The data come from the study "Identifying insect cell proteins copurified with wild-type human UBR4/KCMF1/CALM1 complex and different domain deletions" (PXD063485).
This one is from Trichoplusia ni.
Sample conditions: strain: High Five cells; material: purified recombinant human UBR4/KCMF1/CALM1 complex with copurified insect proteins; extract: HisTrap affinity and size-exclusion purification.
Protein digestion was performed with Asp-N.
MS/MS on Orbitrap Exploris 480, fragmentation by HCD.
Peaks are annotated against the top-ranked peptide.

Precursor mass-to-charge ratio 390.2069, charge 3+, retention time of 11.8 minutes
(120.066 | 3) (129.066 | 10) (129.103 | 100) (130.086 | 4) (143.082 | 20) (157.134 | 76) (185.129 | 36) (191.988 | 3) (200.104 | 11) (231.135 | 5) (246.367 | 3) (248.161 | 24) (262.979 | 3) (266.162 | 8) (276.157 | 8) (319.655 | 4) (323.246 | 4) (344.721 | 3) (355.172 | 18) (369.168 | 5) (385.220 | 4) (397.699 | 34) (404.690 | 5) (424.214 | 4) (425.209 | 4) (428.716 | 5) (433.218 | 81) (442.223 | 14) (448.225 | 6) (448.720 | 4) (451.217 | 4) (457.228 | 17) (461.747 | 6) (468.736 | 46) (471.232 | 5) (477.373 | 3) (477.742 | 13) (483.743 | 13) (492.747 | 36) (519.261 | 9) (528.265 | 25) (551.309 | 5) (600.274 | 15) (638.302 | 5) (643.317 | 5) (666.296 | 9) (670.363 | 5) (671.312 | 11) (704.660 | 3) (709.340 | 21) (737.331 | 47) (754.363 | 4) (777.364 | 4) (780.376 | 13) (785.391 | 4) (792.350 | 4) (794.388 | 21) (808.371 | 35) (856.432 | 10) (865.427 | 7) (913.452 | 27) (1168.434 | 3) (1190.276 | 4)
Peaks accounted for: y1 120.066 | a2 157.134 | b2 185.129 | int AAG 200.104 | y2-NH3 231.135 | y2 248.161 | y3 385.220 | y7++ 428.716 | y8-H2O++ 448.225 | y8++ 457.228 | y9-H2O++ 483.743 | y9++ 492.747 | y10-H2O++ 519.261 | y10++ 528.265 | int REHK 551.309 | y5 670.363 | y6 785.391 | y7 856.432 | y8 913.452
Putative peptide: LAAGADREHKT, probability 0.99
PTMs: none
Monoisotopic mass: 1167.5996 Da
Precursor error: -0.7 ppm
Backbone bonds with an ion: 9 of 10
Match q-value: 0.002
Protein match: Ankyrin repeat domain-containing protein 17 isoform X1 (LOC113496677, A0A7E5VUF2)
Protein positions: 383-393
Protein's organism: Trichoplusia ni
Measured neutral mass: 1167.599 Da
Stretches of unproven order: R7-E8